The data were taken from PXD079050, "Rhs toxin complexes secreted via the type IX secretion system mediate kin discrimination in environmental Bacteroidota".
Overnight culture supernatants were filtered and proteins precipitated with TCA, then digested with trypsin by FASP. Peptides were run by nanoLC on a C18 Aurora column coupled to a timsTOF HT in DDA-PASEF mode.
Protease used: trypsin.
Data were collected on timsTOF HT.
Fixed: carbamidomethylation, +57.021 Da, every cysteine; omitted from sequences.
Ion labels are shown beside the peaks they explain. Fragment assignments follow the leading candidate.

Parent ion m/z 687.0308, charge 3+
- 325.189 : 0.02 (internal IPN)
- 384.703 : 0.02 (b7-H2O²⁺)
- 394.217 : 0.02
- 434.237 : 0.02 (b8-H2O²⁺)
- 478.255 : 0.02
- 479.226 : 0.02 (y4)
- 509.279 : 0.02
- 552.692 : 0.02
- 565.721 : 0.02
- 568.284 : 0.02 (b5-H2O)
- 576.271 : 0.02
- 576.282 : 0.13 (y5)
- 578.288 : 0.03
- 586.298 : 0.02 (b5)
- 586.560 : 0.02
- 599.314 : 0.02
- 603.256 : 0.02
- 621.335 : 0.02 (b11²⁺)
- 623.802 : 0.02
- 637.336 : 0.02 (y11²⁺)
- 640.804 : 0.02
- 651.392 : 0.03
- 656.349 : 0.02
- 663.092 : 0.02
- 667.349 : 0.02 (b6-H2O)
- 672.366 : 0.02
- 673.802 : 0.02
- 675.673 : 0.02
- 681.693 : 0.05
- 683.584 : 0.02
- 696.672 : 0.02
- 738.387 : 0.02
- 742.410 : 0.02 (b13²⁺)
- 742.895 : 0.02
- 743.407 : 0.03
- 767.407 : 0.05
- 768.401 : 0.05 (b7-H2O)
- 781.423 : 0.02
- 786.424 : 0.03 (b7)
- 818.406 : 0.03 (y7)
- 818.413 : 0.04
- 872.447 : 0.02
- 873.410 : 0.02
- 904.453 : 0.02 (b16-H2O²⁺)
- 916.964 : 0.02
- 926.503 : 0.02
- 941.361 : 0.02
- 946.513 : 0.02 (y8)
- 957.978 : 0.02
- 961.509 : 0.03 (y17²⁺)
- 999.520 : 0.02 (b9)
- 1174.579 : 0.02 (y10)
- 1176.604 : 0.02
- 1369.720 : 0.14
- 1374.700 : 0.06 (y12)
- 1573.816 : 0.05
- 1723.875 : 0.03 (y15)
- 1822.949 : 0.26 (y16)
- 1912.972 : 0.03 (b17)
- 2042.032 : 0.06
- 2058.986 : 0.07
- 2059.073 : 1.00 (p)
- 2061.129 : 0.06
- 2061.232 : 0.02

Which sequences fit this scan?
HVVYSVTVNNKEIPNMSK (0.99)